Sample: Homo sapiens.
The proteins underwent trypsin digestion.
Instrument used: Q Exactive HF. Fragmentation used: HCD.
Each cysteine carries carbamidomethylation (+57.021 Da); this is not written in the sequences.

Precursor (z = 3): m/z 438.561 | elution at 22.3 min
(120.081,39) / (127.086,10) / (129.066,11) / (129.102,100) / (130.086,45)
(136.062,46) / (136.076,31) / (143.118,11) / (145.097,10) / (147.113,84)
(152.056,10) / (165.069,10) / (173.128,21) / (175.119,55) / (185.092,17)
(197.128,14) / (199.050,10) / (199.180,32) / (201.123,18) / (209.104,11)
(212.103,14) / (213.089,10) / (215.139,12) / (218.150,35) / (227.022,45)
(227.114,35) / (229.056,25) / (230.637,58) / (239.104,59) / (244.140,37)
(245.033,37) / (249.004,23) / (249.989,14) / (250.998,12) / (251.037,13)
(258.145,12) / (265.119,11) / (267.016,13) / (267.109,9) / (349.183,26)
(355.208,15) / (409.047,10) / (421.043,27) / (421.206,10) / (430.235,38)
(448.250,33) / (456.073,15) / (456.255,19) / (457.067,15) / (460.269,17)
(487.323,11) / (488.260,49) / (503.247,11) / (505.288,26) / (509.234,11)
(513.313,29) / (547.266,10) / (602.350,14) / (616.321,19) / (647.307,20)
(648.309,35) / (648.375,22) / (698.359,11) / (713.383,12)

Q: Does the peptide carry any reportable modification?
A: No modifications to list.

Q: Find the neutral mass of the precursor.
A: 1312.661 Da, i.e. (m/z − 1.00728) × 3.

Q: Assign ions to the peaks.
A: 147.113 [y1] | 218.150 [y2] | 355.208 [y3] | 456.255 [y4] | 698.359 [y6] | 244.140 [b2] | 488.260 [b4] | 616.321 [b5] | 129.102 [y1-H2O] | 130.086 [y1-NH3] | 201.123 [y2-NH3] | 227.114 [b2-NH3] | 460.269 [a4] | 120.081 [imm(F)]

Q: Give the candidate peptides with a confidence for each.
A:
1) SRPFQNQTHAK	0.99

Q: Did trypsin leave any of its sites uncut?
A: Count: 0.

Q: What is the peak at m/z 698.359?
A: For m/z 698.359, the assignment is y6: the last 6 residues (NQTHAK), charge 1+.

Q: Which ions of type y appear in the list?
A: y1, y2, y3, y4 and y6.

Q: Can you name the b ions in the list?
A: b2, b4 and b5.